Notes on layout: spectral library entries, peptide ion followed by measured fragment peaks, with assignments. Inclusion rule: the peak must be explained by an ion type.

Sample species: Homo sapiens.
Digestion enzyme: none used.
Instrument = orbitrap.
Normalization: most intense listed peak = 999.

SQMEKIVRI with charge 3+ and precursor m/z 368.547
84.043;62 [imm. E-H2O]
84.082;267 [imm. K-NH3]
86.097;417 [imm. L/I]
102.056;111 [imm. E]
104.053;196 [imm. M]
199.072;47 [b2-NH3]
216.099;275 [b2]
233.096;129 [ME-CO internal]
240.135;241 [EK-H2O internal]
243.079;42 [ME-H2O internal]
258.145;33 [EK internal]
261.091;102 [ME internal]
270.191;31 [y2-H2O]
271.176;49 [y2-NH3]
288.204;184 [y2]
387.272;999 [y3]
499.795;155 [y8-H2O^2]
500.356;792 [y4]
502.273;39 [MEKI internal]
611.429;211 [y5-NH3]
628.452;735 [y5]
757.495;343 [y6]
888.535;307 [y7]
999.561;635 [y8-NH3]
P(correct): 0.99

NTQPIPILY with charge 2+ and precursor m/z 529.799
84.045;98 [imm. Q-NH3]
86.097;999 [imm. L/I]
101.072;257 [imm. Q]
136.076;371 [imm. Y]
182.082;532 [y1]
183.150;318 [PI-CO internal]
188.104;37 [a2]
198.089;46 [b2-H2O]
211.145;300 [PI internal]
216.099;64 [b2]
230.116;24 [TQ internal]
295.167;249 [y2]
308.198;78 [PIP internal]
324.228;107 [IPI internal]
326.144;102 [b3-H2O]
327.131;18 [b3-NH3]
339.205;76 [QPI internal]
344.157;127 [b3]
421.284;125 [PIPI internal]
441.210;83 [b4]
505.302;86 [y4]
526.301;44 [a5]
534.369;26 [PIPIL internal]
536.286;94 [b5-H2O]
537.268;51 [b5-NH3]
554.296;239 [b5]
633.339;28 [b6-H2O]
634.313;23 [b6-NH3]
651.347;82 [b6]
747.405;27 [b7-NH3]
764.423;60 [b7]
P(correct): 0.99